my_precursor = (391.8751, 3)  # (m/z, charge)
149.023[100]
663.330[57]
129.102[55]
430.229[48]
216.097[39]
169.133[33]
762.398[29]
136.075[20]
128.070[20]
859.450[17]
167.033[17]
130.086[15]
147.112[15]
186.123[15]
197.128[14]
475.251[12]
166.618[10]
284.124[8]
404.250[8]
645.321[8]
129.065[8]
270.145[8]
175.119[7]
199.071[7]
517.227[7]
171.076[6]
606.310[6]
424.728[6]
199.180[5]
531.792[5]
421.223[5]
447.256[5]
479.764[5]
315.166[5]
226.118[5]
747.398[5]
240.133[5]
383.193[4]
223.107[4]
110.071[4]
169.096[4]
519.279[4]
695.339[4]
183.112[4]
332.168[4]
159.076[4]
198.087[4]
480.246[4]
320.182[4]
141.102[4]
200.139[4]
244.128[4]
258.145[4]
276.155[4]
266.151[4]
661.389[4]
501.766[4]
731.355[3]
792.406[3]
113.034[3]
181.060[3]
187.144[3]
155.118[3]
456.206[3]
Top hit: TNVPVGSDKEK
Estimated confidence: 99%
PTMs: none; Chemical formula: C49H84N14O19; Calculated mass: 1172.6037 Da; Mass error: -0.2 ppm; Share of listed intensity explained: 47%; Backbone bonds with an ion: 9 of 10; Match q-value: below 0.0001; Species: [Clostridium] asparagiforme
Fragment annotation: y1-H2O+ = 129.102, y1-NH3+ = 130.086, y1+ = 147.112, b2-H2O+ = 198.087, b2-NH3+ = 199.071, b2+ = 216.097, internal VGS-H2O = 226.118, internal VGS = 244.128, y2-H2O+ = 258.145, y2+ = 276.155, b3+ = 315.166, y6++ = 332.168, y3+ = 404.250, y8-H2O++ = 421.223, y8++ = 430.229, internal PVGSD = 456.206, y9++ = 479.764, y4+ = 519.279, y5+ = 606.310, y6-H2O+ = 645.321, y6+ = 663.330, y7+ = 762.398, y8+ = 859.450

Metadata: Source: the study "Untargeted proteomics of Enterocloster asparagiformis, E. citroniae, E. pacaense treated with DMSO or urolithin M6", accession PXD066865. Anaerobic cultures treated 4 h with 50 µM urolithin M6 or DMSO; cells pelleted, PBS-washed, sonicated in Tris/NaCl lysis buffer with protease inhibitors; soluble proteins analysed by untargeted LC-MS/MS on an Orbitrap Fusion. Experimental condition: material: cell lysate; treatment: vehicle (DMSO); time: 4 h. The protease here was trypsin. Data acquired on Orbitrap Fusion.